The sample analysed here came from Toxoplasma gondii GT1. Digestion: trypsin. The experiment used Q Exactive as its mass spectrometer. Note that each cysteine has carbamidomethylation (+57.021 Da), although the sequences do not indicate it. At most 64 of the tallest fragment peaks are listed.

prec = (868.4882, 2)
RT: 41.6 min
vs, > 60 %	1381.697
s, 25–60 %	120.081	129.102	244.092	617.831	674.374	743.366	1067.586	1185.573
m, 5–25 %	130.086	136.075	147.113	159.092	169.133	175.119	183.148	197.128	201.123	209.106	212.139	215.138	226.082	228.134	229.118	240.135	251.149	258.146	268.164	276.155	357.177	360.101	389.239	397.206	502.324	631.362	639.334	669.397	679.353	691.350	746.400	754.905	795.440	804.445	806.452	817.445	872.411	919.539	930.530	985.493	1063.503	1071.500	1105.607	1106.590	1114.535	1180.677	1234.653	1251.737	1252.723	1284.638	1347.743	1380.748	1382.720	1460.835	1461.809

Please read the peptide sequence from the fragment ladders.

The precursor sits at m/z 868.4882 with charge 2+, so the neutral mass is 1734.962 Da.

The y series goes from the C-terminus, and its starting value is water plus a proton (19.018):
y1 147.113: +128.095 = K
y2 276.155: +129.042 = E
y3 389.239: +113.084 = L/I
y4 502.324: +113.085 = L/I
y5 631.362: +129.038 = E
y6 817.445: +186.083 = W
y7 930.530: +113.085 = L/I
y8 1067.586: +137.056 = H
y9 1180.677: +113.091 = L/I
y11 1380.748: +200.071 = tentatively A + E, order unknown
The whole peptide (MH+) lies 355.22 above the last y ion, matching an unread stretch

In the b series, reading runs from the N-terminus and begins at a proton (1.007):
b? 669.397: +668.390 = an unread stretch
b? 806.452: +137.055 = H
b? 919.539: +113.087 = L/I
b? 1105.607: +186.068 = W
b? 1234.653: +129.046 = E
b? 1347.743: +113.090 = L/I
b? 1460.835: +113.092 = L/I
Last b ion to whole peptide (MH+, less water): 257.12 = tentatively A + W, or E + K, order unknown

So far the sequence reads <355.22><200.071>LHLWELLEK, with masses in place of the unread parts. Each L may be isoleucine.

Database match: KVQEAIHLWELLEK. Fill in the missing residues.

355.22 = KVQ (calculated 355.222)
200.071 = EA (calculated 200.080)
Whole peptide: calculated 1734.967 Da, measured 1734.962.

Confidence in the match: 99%
What each peak is: 147.11 y1, 276.16 y2, 389.24 y3, 502.32 y4, 631.36 y5, 817.45 y6, 930.53 y7, 1067.59 y8, 1180.68 y9, 1380.75 y11, 754.91 y12++, 804.45 y13++, 669.40 b6, 806.45 b7, 919.54 b8, 1105.61 b9, 1234.65 b10, 617.83 b10++, 1347.74 b11, 674.37 b11++, 1460.84 b12, 795.44 b13++, 129.10 y1-H2O, 130.09 y1-NH3, 258.15 y2-H2O, 746.40 y12-NH3++, 357.18 int(VQE), 159.09 imm W